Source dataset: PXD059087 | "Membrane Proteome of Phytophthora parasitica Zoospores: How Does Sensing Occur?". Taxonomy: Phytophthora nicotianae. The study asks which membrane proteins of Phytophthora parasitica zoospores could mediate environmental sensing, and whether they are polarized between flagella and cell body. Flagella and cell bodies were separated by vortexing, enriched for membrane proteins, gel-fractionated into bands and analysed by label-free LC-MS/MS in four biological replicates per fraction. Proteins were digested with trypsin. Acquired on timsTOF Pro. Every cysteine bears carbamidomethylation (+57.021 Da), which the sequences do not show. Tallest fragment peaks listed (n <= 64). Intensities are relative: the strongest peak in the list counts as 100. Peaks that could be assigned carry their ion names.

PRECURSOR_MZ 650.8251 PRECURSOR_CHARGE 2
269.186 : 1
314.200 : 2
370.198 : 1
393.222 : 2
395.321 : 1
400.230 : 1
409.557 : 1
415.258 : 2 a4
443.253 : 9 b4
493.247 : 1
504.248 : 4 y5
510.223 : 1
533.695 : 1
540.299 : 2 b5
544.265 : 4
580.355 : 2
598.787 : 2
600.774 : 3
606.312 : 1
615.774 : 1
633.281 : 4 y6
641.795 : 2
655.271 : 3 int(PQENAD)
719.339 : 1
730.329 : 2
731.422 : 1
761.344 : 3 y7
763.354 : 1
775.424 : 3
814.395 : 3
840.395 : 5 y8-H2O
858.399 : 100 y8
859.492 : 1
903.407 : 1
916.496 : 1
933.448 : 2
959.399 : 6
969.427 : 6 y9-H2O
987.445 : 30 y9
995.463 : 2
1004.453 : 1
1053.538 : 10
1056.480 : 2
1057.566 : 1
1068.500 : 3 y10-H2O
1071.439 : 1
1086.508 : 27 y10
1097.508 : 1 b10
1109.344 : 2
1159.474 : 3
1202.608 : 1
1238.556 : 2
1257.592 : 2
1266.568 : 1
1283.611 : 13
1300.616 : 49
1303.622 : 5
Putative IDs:
* TLVEPQENADGK - 99%
Modified residues: none; Calculated mass: 1299.6307 Da; Share of listed intensity explained: 57%; Backbone bonds with an ion: 7 of 11; Order taken from the database: T1-L2, N8-D10, G11-K12